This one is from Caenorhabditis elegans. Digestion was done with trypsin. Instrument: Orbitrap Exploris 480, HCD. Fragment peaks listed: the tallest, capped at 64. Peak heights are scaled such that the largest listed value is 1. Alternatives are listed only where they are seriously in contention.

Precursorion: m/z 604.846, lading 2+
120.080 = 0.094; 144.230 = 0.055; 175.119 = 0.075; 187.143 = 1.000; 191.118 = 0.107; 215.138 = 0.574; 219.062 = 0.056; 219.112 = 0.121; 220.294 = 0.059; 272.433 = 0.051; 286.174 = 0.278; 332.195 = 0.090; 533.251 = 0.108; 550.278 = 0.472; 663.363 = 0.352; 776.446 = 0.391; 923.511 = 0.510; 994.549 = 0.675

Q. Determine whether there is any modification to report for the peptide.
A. No, none.

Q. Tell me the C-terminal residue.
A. Arginine, i.e. R.

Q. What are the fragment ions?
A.
175.119: y1
550.278: y4
663.363: y5
776.446: y6
923.511: y7
994.549: y8
215.138: b2
286.174: b3
533.251: y4-NH3
187.143: a2
191.118: AF-CO internal
219.112: AF internal
332.195: LAF internal
120.080: imm(F)

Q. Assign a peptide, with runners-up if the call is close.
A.
- TLAFLLPMFR (prob. 99%)